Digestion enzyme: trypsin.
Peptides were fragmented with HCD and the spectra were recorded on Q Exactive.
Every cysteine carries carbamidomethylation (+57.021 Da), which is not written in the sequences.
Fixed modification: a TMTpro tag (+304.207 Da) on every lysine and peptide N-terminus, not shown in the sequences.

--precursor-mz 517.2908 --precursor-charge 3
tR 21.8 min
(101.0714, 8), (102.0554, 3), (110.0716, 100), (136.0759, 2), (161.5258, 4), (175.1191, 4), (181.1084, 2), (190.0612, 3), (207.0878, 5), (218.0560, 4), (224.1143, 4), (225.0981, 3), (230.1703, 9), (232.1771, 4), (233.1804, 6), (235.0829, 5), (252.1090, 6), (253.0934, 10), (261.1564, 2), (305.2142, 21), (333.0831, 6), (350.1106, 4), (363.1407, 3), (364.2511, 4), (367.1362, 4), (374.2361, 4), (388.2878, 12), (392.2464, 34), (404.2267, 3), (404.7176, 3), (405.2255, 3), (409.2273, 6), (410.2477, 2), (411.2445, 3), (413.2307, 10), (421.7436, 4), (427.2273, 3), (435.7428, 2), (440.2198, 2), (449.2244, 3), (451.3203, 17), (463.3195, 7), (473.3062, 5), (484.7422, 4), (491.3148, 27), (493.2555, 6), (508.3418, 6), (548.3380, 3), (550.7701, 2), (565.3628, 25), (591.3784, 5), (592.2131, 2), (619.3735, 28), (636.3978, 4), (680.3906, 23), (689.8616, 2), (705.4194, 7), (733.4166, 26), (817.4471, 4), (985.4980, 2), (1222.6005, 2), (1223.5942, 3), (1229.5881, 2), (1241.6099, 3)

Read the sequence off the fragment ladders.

The precursor, m/z 517.2908 with charge state 3+, has neutral mass 1548.851 Da.

y-ion series, C-terminus onward, starting at 19.018 (water plus a proton):
y1 451.3203: +432.3025 = K(+304.21)
y2 565.3628: +114.0425 = N
y3 680.3906: +115.0278 = possibly D
y4 817.4471: +137.0565 = H
Step from the final y ion to the whole peptide (MH+): 732.41 = residues not identified by this step

b ions read from the N-terminal end; the starting point is a proton (1.007):
b1 392.2464: +391.2391 = S with the terminal +304.21
b2 491.3148: +99.0684 = V
b3 619.3735: +128.0587 = Q
b4 733.4166: +114.0431 = N
b6 985.4980: +252.0814 = a gap that fits D + H (order open)
The whole peptide (MH+ - H2O) lies 546.35 above the last b ion, matching a gap that fits K(+304.21) + N (order open)

Sequence with mass gaps: SVQNH<115.0278>NK.

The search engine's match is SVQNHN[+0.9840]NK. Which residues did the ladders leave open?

The gap of 115.0278 is N[+0.9840], calculated 115.027.
Peptide mass: 1548.851 Da (calculated).

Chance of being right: 99%
Ions assigned:
Q immonium 101.0714
H immonium 110.0716
internal-NH-CO 224.1143
internal-HN[+0.9840]-CO 225.0981
internal-NH 252.1090
internal-HN[+0.9840] 253.0934
tag ion 305.2142
a_1 364.2511
internal-NHN[+0.9840] 367.1362
b_1 392.2464
y_4^2+ 409.2273
b_5-NH3^2+ 427.2273
b_5^2+ 435.7428
y_1 451.3203
a_2 463.3195
b_2-H2O 473.3062
b_6-NH3^2+ 484.7422
b_2 491.3148
b_6^2+ 493.2555
y_2-NH3 548.3380
y_2 565.3628
a_3 591.3784
b_3 619.3735
y_3 680.3906
a_4 705.4194
b_4 733.4166
y_4 817.4471
b_6 985.4980